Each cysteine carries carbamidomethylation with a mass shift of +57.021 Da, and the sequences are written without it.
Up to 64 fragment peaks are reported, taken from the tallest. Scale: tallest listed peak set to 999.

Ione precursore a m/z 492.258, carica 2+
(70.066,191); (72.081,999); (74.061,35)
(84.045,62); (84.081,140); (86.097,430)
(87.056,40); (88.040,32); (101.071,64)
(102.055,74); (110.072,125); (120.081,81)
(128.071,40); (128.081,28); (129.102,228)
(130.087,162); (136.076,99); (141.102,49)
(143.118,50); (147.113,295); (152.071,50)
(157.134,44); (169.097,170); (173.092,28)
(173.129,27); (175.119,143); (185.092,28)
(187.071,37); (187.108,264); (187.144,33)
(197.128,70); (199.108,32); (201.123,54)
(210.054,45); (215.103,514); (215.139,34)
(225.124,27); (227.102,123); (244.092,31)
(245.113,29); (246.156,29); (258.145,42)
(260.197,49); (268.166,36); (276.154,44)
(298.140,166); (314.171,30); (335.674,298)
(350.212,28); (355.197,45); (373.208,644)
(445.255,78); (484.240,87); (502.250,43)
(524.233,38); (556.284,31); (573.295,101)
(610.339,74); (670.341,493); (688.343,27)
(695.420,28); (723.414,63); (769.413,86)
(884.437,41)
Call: VDVPAEPEK (very strong, 99%)
Modifications: none; Formula: C43H70N10O16; Monoisotopic mass: 982.4971 Da; Matched intensity: 72%; Source protein: Moesin/ezrin/radixin homolog 1 (frm-1, G5EEG8); Measured neutral mass: 982.501 Da
Annotated peaks: 70.066 = immonium P | 72.081 = immonium V | 84.045 = immonium E-H2O | 84.081 = immonium K-NH3 | 88.040 = immonium D | 102.055 = immonium E | 129.102 = y1-H2O | 130.087 = y1-NH3 | 141.102 = int PA-CO | 147.113 = y1 | 169.097 = int PA | 187.108 = a2 | 197.128 = int VP | 199.108 = int EP-CO | 215.103 = b2 | 227.102 = int EP | 258.145 = y2-H2O | 268.166 = int VPA | 276.154 = y2 | 298.140 = int PAE | 314.171 = b3 | 335.674 = y6++ | 355.197 = y3-H2O | 373.208 = y3 | 484.240 = y4-H2O | 502.250 = y4 | 524.233 = int PAEPE | 670.341 = y6 | 769.413 = y7 | 884.437 = y8

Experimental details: The study covers Caenorhabditis elegans and Homo sapiens. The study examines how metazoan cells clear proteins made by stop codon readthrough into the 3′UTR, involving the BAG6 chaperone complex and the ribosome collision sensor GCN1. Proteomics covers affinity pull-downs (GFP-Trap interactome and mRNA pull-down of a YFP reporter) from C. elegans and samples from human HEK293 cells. Protein cleavage by trypsin. MS2 spectra: HCD, acquired on Q Exactive HF.